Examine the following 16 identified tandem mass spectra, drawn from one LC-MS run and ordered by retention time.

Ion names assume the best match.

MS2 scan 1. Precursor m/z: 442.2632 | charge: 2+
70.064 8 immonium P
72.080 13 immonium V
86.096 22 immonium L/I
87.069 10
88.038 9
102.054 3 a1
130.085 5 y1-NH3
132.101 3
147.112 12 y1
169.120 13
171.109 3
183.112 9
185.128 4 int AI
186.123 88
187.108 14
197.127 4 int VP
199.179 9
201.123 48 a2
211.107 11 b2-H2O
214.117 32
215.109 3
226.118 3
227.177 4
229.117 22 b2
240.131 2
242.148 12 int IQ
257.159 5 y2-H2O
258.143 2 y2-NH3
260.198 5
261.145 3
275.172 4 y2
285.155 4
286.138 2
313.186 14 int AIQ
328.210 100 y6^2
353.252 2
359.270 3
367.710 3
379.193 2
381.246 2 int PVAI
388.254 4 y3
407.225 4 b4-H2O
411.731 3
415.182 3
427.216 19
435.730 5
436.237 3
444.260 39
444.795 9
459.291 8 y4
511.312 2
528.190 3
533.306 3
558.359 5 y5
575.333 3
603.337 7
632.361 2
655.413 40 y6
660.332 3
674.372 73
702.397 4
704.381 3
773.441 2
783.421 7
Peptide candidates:
1. EVPVAIQK, 99%

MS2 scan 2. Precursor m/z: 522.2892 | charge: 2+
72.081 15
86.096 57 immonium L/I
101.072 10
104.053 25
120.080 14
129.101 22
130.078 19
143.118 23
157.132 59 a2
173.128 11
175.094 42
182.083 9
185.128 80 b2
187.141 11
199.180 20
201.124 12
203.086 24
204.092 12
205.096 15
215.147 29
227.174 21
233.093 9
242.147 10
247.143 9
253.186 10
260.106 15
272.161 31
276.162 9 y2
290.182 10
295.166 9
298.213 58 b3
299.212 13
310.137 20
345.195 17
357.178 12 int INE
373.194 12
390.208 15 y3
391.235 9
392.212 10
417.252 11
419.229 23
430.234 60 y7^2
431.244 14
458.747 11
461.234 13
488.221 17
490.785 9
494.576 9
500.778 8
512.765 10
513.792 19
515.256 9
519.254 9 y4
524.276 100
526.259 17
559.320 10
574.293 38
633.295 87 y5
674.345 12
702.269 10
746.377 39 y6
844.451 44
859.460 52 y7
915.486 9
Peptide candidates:
1. AILINENTR, 90%

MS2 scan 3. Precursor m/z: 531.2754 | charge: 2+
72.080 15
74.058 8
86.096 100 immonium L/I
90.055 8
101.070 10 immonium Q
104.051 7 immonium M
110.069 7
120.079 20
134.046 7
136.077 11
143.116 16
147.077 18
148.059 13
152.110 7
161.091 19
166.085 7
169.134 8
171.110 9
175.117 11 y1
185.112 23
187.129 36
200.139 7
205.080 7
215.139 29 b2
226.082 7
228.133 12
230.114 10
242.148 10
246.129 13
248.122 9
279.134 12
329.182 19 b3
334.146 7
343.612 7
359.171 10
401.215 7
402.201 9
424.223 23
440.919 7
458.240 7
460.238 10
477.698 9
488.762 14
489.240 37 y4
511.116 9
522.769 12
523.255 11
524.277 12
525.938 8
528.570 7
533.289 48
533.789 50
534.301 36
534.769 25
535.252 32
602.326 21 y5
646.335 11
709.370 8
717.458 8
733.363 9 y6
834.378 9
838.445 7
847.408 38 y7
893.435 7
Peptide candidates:
1. LTNMLDQAR, 90%

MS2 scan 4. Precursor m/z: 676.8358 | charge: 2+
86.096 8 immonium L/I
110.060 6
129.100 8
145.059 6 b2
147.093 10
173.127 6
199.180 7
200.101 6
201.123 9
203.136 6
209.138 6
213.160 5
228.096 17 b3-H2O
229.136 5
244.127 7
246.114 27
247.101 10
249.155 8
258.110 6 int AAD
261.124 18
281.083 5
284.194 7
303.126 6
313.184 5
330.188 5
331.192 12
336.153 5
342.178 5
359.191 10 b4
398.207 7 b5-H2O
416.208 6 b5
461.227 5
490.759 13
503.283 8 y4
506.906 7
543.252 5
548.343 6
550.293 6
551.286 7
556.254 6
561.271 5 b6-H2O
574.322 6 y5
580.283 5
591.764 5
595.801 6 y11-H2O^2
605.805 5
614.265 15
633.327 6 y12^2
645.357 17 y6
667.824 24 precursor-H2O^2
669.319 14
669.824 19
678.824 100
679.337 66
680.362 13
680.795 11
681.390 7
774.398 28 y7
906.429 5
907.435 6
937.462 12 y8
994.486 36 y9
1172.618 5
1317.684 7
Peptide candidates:
1. SGTLGYEAADQLK, 99%

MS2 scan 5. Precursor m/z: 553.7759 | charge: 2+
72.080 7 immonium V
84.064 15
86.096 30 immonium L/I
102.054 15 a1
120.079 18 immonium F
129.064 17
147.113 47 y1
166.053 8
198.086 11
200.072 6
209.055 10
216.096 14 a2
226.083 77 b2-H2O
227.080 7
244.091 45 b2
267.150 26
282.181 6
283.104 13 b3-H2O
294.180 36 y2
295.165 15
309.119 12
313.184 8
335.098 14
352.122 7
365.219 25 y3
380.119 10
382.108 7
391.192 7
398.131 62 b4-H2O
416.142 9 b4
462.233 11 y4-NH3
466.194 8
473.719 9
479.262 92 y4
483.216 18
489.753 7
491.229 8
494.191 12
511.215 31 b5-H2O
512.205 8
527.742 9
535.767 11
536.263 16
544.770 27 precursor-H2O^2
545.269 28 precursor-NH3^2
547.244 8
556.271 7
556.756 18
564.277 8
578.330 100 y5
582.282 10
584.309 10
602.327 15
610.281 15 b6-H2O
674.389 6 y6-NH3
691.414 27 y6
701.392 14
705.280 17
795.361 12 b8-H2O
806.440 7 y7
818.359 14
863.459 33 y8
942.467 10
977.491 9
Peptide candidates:
1. ENGDLVNAFK, 99%

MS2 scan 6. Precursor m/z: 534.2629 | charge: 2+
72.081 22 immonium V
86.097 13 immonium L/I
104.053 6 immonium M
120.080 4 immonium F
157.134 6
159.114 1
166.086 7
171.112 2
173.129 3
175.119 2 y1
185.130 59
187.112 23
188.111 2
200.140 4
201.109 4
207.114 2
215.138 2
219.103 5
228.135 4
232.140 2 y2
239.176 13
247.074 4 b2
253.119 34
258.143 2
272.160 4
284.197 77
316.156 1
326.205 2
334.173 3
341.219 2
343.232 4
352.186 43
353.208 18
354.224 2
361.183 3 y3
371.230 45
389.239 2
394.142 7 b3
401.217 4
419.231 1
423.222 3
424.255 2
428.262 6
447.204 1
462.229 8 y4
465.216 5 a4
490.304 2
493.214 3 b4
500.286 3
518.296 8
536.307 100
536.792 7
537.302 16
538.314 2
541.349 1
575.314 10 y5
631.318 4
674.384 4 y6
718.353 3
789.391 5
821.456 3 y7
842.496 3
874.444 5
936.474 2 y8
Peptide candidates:
1. MDFVLTEGR, 90%

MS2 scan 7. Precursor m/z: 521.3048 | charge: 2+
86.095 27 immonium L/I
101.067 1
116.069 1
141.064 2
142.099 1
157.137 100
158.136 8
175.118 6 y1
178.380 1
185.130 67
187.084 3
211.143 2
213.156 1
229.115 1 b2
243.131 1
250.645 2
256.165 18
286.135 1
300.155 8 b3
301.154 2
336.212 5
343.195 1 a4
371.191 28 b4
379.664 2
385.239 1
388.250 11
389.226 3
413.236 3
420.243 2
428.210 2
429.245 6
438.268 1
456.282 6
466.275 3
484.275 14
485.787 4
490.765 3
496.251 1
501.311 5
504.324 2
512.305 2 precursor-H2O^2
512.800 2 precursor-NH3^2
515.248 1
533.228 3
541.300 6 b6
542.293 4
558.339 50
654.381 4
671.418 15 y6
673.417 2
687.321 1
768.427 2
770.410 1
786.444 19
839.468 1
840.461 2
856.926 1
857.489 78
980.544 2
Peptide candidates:
1. DLAAAVVARR, 85%

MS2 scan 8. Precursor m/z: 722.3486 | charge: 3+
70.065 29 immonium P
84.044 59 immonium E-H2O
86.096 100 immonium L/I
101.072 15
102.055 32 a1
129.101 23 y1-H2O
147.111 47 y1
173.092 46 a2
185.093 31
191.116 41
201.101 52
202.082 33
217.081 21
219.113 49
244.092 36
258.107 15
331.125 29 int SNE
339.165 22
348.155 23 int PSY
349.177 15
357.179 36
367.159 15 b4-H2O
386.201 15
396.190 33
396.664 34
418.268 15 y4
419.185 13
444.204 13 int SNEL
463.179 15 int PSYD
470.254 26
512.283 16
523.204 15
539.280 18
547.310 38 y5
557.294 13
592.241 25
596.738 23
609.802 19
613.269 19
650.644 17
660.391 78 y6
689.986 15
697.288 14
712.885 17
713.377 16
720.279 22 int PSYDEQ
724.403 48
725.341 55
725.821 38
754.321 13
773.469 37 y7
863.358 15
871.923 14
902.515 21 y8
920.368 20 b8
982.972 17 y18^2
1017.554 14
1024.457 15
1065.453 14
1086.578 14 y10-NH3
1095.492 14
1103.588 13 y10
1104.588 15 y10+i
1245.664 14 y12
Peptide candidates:
1. EAPSYDEQAASNELLETGIK, 90%

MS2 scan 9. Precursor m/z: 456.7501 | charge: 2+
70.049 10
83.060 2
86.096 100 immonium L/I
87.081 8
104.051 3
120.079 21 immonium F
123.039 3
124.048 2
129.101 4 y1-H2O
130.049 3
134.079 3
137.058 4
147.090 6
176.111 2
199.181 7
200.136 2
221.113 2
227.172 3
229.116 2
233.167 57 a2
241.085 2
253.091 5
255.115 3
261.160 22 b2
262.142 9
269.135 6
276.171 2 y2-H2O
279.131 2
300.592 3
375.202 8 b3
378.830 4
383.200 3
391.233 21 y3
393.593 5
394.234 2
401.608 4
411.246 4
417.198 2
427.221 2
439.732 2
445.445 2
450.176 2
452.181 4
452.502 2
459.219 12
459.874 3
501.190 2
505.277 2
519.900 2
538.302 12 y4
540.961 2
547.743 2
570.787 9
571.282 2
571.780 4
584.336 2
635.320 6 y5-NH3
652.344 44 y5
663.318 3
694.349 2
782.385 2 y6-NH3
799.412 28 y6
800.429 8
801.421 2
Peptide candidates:
1. LFNFPFK, 99%

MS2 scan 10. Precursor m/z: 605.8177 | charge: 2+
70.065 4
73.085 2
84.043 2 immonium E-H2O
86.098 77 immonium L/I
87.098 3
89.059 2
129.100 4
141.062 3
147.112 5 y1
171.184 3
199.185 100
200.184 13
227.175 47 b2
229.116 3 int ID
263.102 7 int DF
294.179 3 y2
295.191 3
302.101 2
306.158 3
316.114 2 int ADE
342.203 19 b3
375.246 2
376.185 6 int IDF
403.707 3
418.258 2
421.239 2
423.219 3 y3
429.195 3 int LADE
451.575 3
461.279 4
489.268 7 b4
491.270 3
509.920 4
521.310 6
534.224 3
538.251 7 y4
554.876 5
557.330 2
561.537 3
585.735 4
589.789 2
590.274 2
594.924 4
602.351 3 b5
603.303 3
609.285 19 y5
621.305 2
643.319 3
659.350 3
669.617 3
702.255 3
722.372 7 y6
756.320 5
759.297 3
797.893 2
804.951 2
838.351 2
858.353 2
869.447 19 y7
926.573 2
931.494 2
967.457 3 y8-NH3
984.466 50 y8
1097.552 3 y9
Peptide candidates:
1. IIDFLADEFK, 99%

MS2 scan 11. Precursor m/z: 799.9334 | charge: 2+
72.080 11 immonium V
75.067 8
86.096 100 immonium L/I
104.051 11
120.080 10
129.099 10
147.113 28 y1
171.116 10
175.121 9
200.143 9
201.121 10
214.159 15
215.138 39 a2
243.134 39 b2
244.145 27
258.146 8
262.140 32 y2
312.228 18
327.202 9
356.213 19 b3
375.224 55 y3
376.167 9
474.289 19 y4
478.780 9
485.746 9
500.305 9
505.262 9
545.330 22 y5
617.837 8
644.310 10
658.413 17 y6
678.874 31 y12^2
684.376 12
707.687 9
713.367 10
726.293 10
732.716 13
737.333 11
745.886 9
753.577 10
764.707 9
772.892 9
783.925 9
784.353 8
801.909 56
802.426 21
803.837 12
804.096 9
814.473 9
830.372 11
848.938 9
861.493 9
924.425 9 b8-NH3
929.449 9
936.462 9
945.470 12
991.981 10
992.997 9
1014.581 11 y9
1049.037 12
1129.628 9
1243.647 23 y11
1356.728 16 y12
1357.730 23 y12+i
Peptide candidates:
1. IELDNDQIIAVLDK, 99%

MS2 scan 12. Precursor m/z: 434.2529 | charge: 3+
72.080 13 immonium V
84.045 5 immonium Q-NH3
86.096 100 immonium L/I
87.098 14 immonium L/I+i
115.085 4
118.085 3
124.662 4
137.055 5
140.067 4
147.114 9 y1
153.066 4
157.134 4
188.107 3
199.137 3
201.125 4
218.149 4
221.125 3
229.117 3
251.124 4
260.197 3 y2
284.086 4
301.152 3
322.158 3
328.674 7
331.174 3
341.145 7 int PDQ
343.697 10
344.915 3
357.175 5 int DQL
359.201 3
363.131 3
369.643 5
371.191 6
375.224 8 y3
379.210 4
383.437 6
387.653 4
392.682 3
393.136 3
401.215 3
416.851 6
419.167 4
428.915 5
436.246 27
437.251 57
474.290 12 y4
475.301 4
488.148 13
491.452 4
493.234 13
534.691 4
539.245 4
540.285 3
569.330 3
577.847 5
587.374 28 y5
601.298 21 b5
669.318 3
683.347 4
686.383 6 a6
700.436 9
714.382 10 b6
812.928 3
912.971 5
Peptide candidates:
1. FPDQLLLVDLK, 99%

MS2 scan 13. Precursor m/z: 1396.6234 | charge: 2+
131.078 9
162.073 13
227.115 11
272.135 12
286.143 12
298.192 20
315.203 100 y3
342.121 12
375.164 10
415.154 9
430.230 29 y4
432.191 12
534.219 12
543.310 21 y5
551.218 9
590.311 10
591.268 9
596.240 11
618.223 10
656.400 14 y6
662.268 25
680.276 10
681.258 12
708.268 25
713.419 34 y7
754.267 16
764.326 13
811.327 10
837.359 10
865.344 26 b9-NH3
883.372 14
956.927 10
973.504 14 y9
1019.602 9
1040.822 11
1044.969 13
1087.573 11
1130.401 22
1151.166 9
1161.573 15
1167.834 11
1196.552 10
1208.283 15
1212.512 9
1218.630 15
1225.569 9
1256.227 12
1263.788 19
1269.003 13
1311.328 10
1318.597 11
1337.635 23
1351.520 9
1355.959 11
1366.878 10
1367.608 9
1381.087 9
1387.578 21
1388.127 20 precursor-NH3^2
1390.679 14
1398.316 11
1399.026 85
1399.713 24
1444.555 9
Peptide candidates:
1. GTGNFGYNAATGEYGDMIEMGILDPAK, 90%

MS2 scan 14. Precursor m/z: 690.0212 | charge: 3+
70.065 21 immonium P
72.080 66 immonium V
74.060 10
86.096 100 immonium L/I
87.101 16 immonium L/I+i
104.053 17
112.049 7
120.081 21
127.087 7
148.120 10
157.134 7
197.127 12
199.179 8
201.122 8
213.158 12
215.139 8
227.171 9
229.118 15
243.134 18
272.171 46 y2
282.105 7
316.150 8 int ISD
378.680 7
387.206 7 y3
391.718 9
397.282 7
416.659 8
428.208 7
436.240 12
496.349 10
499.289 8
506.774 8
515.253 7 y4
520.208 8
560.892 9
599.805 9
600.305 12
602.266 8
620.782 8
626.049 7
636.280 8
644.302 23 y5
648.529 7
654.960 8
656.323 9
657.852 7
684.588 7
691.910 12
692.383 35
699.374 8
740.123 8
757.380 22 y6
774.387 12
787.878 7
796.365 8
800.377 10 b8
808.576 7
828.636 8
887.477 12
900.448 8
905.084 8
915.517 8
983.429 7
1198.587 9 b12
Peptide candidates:
1. VADQISDAVLDALLEQDPR, 90%

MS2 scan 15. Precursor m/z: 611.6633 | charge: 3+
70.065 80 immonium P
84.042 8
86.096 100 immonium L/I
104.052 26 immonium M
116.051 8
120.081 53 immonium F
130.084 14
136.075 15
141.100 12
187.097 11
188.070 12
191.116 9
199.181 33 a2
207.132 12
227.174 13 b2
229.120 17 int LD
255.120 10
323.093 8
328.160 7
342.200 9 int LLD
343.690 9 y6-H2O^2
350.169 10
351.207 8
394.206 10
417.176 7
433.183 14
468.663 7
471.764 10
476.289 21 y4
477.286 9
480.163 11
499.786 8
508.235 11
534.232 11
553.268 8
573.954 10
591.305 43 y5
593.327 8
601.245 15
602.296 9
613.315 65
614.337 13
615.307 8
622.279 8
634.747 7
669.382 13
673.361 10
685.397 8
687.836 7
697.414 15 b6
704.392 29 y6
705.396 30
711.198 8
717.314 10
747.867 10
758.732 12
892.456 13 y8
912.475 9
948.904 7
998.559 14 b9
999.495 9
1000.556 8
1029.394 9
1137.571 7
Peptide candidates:
1. LLLLDEPFGMLDSLTR, 90%

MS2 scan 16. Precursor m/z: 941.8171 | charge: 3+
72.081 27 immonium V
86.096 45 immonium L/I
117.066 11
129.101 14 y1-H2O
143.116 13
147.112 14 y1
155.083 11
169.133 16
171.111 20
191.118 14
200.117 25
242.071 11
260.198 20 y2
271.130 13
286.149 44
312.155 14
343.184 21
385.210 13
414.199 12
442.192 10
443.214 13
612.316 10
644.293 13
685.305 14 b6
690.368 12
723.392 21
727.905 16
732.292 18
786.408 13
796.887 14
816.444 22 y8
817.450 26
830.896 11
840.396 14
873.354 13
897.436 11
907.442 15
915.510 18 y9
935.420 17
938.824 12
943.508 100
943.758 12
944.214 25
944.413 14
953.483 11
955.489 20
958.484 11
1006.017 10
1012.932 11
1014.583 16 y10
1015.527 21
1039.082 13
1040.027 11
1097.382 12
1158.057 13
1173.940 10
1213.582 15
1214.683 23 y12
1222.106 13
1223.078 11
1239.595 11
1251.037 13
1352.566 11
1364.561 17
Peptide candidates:
1. APMAWQPVAANTELESLVVAEVEAGIK, 90%

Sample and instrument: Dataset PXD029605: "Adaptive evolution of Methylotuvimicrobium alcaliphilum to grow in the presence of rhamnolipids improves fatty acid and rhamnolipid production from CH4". Source species: Methylotuvimicrobium alcaliphilum 20Z. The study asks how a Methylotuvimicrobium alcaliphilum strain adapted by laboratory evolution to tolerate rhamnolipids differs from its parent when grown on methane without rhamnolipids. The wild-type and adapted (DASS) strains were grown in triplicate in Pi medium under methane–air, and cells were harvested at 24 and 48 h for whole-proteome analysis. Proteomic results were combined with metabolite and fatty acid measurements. Sample details: material: cells; medium: Pi medium with methane. The sample was digested using trypsin. Mass spectrometer used: 6550 iFunnel Q-TOF LC/MS.